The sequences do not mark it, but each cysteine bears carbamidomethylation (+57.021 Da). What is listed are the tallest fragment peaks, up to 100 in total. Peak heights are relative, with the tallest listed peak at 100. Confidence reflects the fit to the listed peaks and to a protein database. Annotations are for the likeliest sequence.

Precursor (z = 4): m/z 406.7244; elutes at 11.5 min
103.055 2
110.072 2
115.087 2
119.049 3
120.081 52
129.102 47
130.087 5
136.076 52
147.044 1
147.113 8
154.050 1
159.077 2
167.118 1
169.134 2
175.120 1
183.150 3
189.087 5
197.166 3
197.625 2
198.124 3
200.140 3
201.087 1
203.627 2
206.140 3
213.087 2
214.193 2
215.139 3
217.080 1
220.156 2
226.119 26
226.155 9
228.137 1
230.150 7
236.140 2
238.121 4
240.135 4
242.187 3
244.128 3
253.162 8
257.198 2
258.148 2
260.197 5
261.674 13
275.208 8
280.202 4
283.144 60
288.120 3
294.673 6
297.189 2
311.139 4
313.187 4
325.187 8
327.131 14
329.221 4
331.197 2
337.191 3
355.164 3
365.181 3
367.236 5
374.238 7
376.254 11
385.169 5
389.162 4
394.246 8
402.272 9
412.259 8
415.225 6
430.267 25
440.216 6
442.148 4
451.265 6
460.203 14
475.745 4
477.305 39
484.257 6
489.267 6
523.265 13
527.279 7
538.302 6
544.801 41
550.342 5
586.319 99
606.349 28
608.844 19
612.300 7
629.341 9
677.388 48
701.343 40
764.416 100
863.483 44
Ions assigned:
- 147.113: y1+
- 275.208: y2+
- 376.254: y3+
- 477.305: y4+
- 606.349: y5+
- 677.388: y6+
- 764.416: y7+
- 863.483: y8+
- 544.801: y10++
- 608.844: y11++
- 311.139: b2+
- 129.102: y1-H2O+
- 130.087: y1-NH3+
- 257.198: y2-H2O+
- 230.150: y4-H2O++
- 294.673: y5-H2O++
- 283.144: a2+
- 159.077: SA internal
- 198.124: PQ-CO internal
- 201.087: AE internal
- 226.119: PQ internal
- 226.155: PK internal
- 288.120: SAE internal
- 313.187: TTK-H2O internal
- 325.187: PQV internal
- 331.197: TTK internal
- 451.265: PKPQ internal
- 612.300: PQVSAE internal
- 120.081: immonium F
- 136.076: immonium Y
Putative IDs:
1. YFPKPQVSAETTKK	0.99
Mods: none
Molecular formula: C75H118N18O22
Calculated monoisotopic mass: 1622.8668 Da
Mass error: +1.0 ppm
Explained intensity: 61%
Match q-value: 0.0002
Protein: Uncharacterized protein (PPAR00522_LOCUS7247, A0A7S0YDU0)
Position in protein: 33-46
Precursor neutral mass: 1622.868 Da
Order not shown by the fragments: Y1-F2, P5-Q6

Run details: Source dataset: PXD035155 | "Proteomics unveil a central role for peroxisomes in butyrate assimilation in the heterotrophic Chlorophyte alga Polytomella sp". The sample comes from Polytomella sp. SAG 198.80. Conditions of this sample: strain: SAG 198.80; material: cells; medium: HBP medium with butyrate (1 gC/L); time: exponential growth phase. Protease used: trypsin. The instrument in this experiment was Q Exactive HF.